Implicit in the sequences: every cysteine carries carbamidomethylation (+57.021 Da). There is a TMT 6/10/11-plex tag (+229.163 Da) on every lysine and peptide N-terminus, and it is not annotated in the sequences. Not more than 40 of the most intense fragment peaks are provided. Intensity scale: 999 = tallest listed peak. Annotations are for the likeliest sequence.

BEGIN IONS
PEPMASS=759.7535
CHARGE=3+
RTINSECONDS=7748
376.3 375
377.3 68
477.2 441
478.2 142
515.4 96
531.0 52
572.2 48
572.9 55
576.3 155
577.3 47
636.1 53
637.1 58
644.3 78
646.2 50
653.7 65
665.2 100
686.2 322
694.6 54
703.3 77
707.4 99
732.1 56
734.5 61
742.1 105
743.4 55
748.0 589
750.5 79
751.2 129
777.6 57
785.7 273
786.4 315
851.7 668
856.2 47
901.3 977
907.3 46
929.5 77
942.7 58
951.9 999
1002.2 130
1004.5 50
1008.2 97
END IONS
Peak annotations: [(376.3, "y1"), (377.3, "y1 isotope"), (477.2, "y2"), (478.2, "y2 isotope"), (515.4, "b3"), (572.2, "b9²⁺"), (576.3, "y3"), (577.3, "y3 isotope"), (686.2, "b11²⁺"), (707.4, "y4"), (750.5, "b12²⁺"), (786.4, "b13²⁺"), (851.7, "b14²⁺"), (901.3, "b15²⁺"), (907.3, "y6"), (929.5, "b7"), (942.7, "b16-H2O²⁺"), (951.9, "b16²⁺")]
Rank 1: DGLPTSELTQVEAMVTK
Est. probability: 90%
PTMs: only the fixed ones; Theoretical neutral mass: 2276.2339 Da; Precursor mass error: +2.1 ppm; Explained intensity: 69%; Backbone bonds with an ion: 9 of 16; Protein's organism: Mus musculus; Neutral mass: 2276.239 Da

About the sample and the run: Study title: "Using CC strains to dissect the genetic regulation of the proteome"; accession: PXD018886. Source organism: Mus musculus. Sample details: material: liver; strain: Collaborative Cross inbred strains (mixed); mixed: 10 Collaborative Cross mice of both sexes plus pooled reference channel. Enzymatic digestion was performed using trypsin. Setup: Orbitrap Fusion Lumos, CID. MS2 resolution: low (0.5 m/z tolerance).